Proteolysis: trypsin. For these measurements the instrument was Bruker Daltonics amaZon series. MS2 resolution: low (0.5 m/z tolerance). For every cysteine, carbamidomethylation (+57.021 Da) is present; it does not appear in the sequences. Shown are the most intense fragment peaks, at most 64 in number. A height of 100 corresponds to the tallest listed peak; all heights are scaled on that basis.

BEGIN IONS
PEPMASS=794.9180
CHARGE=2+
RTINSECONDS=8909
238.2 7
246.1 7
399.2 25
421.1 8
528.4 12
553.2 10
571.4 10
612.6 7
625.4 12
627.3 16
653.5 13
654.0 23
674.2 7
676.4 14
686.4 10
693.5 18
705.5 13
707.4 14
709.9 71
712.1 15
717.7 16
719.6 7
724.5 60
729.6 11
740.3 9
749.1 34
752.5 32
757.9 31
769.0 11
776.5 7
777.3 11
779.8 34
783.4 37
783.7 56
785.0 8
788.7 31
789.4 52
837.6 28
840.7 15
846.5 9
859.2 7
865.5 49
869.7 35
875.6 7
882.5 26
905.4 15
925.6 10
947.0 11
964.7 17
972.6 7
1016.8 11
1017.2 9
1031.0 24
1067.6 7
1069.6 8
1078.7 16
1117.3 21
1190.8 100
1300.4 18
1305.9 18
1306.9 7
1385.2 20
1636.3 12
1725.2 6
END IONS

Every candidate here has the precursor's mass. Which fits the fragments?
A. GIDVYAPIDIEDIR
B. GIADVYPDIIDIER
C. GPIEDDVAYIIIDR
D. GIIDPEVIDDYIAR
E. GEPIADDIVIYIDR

It is D, GIIDPEVIDDYIAR. The b and y ions that match come to 1 for A, 2 for B, 2 for C, 13 for D and 2 for E.

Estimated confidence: 99%
Identified fragments: 246.1 = y2 | 399.2 = b4 | 625.4 = b6 | 653.5 = y11++ | 709.9 = y12++ | 724.5 = b7 | 752.5 = y6 | 837.6 = b8 | 865.5 = y7 | 964.7 = y8 | 1067.6 = b10 | 1190.8 = y10 | 1305.9 = y11 | 1306.9 = y11 iso1